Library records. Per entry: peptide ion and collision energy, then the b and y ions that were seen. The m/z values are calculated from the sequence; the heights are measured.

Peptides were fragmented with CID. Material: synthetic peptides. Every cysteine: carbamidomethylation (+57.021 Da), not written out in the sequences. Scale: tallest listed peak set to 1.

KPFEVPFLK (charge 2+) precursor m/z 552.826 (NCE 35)
488.779 ... 1.00 y8^2+
976.550 ... 0.68 y8
879.497 ... 0.35 y7
603.386 ... 0.32 y5
504.318 ... 0.26 y4
958.540 ... 0.26 b8
732.429 ... 0.21 y6
845.456 ... 0.18 b7
226.155 ... 0.12 b2
502.266 ... 0.12 b4
601.334 ... 0.12 b5
260.197 ... 0.06 y2
440.252 ... 0.06 y7^2+
479.773 ... 0.06 b8^2+

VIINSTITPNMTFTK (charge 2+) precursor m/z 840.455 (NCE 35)
939.551 ... 1.00 b9
1052.544 ... 0.36 y9
741.451 ... 0.18 b7
1153.592 ... 0.17 y10
734.379 ... 0.15 y13^2+
1053.594 ... 0.15 b10
1354.667 ... 0.13 y12
1240.624 ... 0.11 y11
628.366 ... 0.08 b6
496.277 ... 0.07 y4
395.229 ... 0.04 y3
440.287 ... 0.04 b4
627.317 ... 0.04 y5
527.319 ... 0.03 b5
1184.634 ... 0.03 b11
1467.751 ... 0.03 y13
326.244 ... 0.02 b3
1285.682 ... 0.02 b12
1432.750 ... 0.02 b13

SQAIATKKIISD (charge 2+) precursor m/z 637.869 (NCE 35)
875.520 ... 1.00 y8
530.324 ... 0.85 y10^2+
287.135 ... 0.77 b3
527.835 ... 0.59 b10^2+
941.578 ... 0.50 b9
572.304 ... 0.45 b6
216.098 ... 0.42 b2
804.483 ... 0.41 y7
594.353 ... 0.36 y11^2+
471.256 ... 0.31 b5
988.604 ... 0.31 y9
1059.641 ... 0.31 y10
575.340 ... 0.23 y5
400.219 ... 0.22 b4
703.435 ... 0.22 y6
1054.662 ... 0.22 b10
438.263 ... 0.16 y8^2+
334.161 ... 0.12 y3
494.806 ... 0.12 y9^2+
828.494 ... 0.12 b8
221.077 ... 0.11 y2
447.245 ... 0.08 y4
700.399 ... 0.05 b7
350.703 ... 0.03 b7^2+
352.221 ... 0.03 y6^2+
402.745 ... 0.03 y7^2+

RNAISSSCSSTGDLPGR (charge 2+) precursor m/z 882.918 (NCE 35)
1323.559 ... 1.00 b13
442.277 ... 0.60 y4
1436.643 ... 0.11 b14
767.352 ... 0.05 b15^2+
1608.728 ... 0.05 y16
1310.564 ... 0.04 y13
802.405 ... 0.03 y8
1590.718 ... 0.03 b16
329.193 ... 0.02 y3
455.272 ... 0.02 b4
525.238 ... 0.02 y10^2+
525.735 ... 0.02 b10^2+
542.305 ... 0.02 b5
576.259 ... 0.02 b11^2+
629.337 ... 0.02 b6
712.328 ... 0.02 y14^2+
715.373 ... 0.02 y7
716.369 ... 0.02 b7
795.862 ... 0.02 b16^2+
876.399 ... 0.02 b8
889.437 ... 0.02 y9
963.431 ... 0.02 b9
1208.532 ... 0.02 b12
1223.532 ... 0.02 y12
1494.685 ... 0.02 y15
557.304 ... 0.01 y5
614.326 ... 0.01 y6
662.283 ... 0.01 b13^2+
747.846 ... 0.01 y15^2+
1151.511 ... 0.01 b11
1423.648 ... 0.01 y14

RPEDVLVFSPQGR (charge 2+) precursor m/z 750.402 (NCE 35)
1002.573 ... 1.00 y9
498.231 ... 0.59 b4
1117.600 ... 0.28 y10
691.352 ... 0.16 y6
809.452 ... 0.16 b7
1043.552 ... 0.16 b9
1246.643 ... 0.16 y11
1343.695 ... 0.16 y12
956.520 ... 0.15 b8
903.505 ... 0.13 y8
544.284 ... 0.12 y5
383.204 ... 0.09 b3
710.383 ... 0.09 b6
790.421 ... 0.09 y7
254.161 ... 0.07 b2
457.252 ... 0.07 y4
597.299 ... 0.07 b5
1325.685 ... 0.07 b12
663.346 ... 0.04 b12^2+
395.714 ... 0.03 y7^2+
634.835 ... 0.03 b11^2+
672.351 ... 0.03 y12^2+
1268.663 ... 0.03 b11
355.695 ... 0.01 b6^2+
405.229 ... 0.01 b7^2+
559.304 ... 0.01 y10^2+

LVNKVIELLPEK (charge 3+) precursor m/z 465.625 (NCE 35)
591.858 ... 1.00 y10^2+
373.208 ... 0.21 y3
599.376 ... 0.11 y5
455.298 ... 0.09 b4
641.392 ... 0.09 y11^2+
728.419 ... 0.09 y6
213.160 ... 0.08 b2
486.292 ... 0.07 y4
398.750 ... 0.05 b7^2+
554.366 ... 0.05 b5
511.834 ... 0.04 b9^2+
796.493 ... 0.04 b7
909.577 ... 0.04 b8
334.229 ... 0.03 b6^2+
421.255 ... 0.03 y7^2+
667.450 ... 0.03 b6
243.650 ... 0.02 y4^2+
841.503 ... 0.02 y7
300.192 ... 0.01 y5^2+
534.837 ... 0.01 y9^2+

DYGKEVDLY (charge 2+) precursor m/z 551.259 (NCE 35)
920.436 ... 1.00 b8
823.420 ... 0.66 y7
182.081 ... 0.39 y1
692.325 ... 0.31 b6
460.722 ... 0.28 b8^2+
807.352 ... 0.23 b7
279.098 ... 0.20 b2
410.192 ... 0.12 y3
295.165 ... 0.11 y2
464.214 ... 0.04 b4
404.180 ... 0.03 b7^2+
493.745 ... 0.03 y8^2+
509.261 ... 0.03 y4
638.303 ... 0.03 y5
766.398 ... 0.03 y6
336.119 ... 0.02 b3
593.257 ... 0.02 b5

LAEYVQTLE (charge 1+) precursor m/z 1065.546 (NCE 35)
918.493 ... 1.00 b8
805.409 ... 0.22 b7
704.361 ... 0.16 b6
576.303 ... 0.09 b5
490.251 ... 0.06 y4
589.319 ... 0.04 y5
752.383 ... 0.03 y6
881.425 ... 0.02 y7
477.234 ... 0.01 b4